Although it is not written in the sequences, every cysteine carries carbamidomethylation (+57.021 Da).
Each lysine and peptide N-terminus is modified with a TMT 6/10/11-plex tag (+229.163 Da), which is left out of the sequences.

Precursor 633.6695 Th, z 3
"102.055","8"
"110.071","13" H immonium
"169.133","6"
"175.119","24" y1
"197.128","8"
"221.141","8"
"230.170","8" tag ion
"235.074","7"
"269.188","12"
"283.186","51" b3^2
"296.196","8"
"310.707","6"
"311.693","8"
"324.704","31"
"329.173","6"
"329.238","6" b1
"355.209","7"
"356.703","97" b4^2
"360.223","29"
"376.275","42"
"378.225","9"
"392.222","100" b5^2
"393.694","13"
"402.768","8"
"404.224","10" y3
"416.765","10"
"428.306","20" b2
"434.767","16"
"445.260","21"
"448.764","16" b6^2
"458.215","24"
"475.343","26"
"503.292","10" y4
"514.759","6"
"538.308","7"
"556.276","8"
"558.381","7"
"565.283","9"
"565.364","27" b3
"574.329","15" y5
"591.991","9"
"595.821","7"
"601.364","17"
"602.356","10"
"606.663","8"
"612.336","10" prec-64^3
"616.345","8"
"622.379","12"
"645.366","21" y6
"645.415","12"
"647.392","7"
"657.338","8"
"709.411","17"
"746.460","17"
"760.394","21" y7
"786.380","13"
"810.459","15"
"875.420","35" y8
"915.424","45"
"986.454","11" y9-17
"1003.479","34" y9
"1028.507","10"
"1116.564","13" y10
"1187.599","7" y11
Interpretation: VVHM[+15.9949]ALQDDAAVQTR (0.99)
Monoisotopic mass: 1897.9883 Da | Error: -0.8 ppm | Intensity explained: 49% | Bonds covered: 13 of 14 | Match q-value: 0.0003 | Species: Oceanidesulfovibrio marinus | Neutral mass: 1897.987 Da

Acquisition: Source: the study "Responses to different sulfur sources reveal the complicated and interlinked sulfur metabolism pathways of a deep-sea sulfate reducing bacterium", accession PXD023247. Origin (species): Oceanidesulfovibrio marinus. Sample conditions: run type: fraction series; strain: CS1; material: cells. The peptides come from proteins digested with trypsin. MS/MS on Q Exactive Plus, fragmentation by HCD.